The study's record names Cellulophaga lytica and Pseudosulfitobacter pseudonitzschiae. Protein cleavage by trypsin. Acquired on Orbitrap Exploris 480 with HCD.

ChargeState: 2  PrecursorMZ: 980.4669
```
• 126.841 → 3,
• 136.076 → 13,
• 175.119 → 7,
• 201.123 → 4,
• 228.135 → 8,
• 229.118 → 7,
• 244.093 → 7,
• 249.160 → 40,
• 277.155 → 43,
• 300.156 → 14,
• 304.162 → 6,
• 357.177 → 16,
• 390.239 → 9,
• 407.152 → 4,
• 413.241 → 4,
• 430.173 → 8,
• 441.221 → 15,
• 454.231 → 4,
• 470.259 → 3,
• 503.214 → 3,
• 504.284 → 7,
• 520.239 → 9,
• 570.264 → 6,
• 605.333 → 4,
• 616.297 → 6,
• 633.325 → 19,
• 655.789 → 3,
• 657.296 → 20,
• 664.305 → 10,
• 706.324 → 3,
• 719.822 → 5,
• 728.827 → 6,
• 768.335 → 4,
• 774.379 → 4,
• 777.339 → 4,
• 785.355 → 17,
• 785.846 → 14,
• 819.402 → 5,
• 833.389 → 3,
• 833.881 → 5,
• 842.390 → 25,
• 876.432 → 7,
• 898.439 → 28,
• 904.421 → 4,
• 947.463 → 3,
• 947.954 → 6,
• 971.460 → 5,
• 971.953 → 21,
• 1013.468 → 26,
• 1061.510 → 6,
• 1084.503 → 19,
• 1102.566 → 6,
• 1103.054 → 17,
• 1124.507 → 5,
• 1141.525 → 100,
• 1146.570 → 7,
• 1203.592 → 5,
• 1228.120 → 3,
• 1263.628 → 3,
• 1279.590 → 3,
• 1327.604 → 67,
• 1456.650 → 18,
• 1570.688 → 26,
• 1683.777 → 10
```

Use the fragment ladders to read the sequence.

The 2+ precursor ion, m/z 980.4669, has neutral mass 1958.919 Da.

We read the y series from the C-terminus, starting from water plus a proton (19.018):
y1 175.119: +156.101 = R
y2 304.162: +129.043 = E
y3 441.221: +137.059 = H
y4 570.264: +129.043 = E
y5 657.296: +87.032 = S
y6 785.355: +128.059 = Q
y7 898.439: +113.084 = L/I
y8 1013.468: +115.029 = D
y9 1084.503: +71.035 = A
y10 1141.525: +57.022 = G
y11 1327.604: +186.079 = W
y12 1456.650: +129.046 = E
y13 1570.688: +114.038 = N
y14 1683.777: +113.089 = L/I
The gap from the last y ion to the whole peptide (MH+) is 276.15, which corresponds to perhaps L/I + Y (order unknown)

b series, N-terminal end first, starting from the mass of a proton (1.007):
b2 277.155: +276.148 = perhaps L/I + Y (order unknown)
b3 390.239: +113.084 = L/I
b4 504.284: +114.045 = N
b5 633.325: +129.041 = E
b6 819.402: +186.077 = W
b7 876.432: +57.030 = G
b8 947.463: +71.031 = A

These steps get as far as [gap 276.148]LNEWGADLQSEHER, leaving the gaps open. L stands for leucine or isoleucine, which have the same mass.

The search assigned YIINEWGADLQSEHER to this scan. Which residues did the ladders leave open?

Gap 276.148 -> YI (276.147)
The peptide's calculated mass is 1958.912 Da.

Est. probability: 0.99
What each peak is:
y(1) 175.119
y(2) 304.162
y(3) 441.221
y(4) 570.264
y(5) 657.296
y(6) 785.355
y(7) 898.439
y(8) 1013.468
y(9) 1084.503
y(10) 1141.525
y(11) 1327.604
y(11)^2+ 664.305
y(12) 1456.650
y(12)^2+ 728.827
y(13) 1570.688
y(13)^2+ 785.846
y(14) 1683.777
y(14)^2+ 842.390
b(2) 277.155
b(3) 390.239
b(4) 504.284
b(5) 633.325
b(6) 819.402
b(7) 876.432
b(8) 947.463
y(6)-17 768.335
y(10)-17 1124.507
y(11)-17^2+ 655.789
y(12)-18^2+ 719.822
y(13)-17^2+ 777.339
y(14)-18^2+ 833.389
y(14)-17^2+ 833.881
b(5)-17 616.297
a(2) 249.160
a(5) 605.333
precursor-18^2+ 971.460
precursor-17^2+ 971.953
int. DL-28 201.123
int. IN 228.135
int. DL 229.118
int. NE 244.093
int. ADL 300.156
int. INE 357.177
int. NEW 430.173
int. IINE 470.259
Y immonium 136.076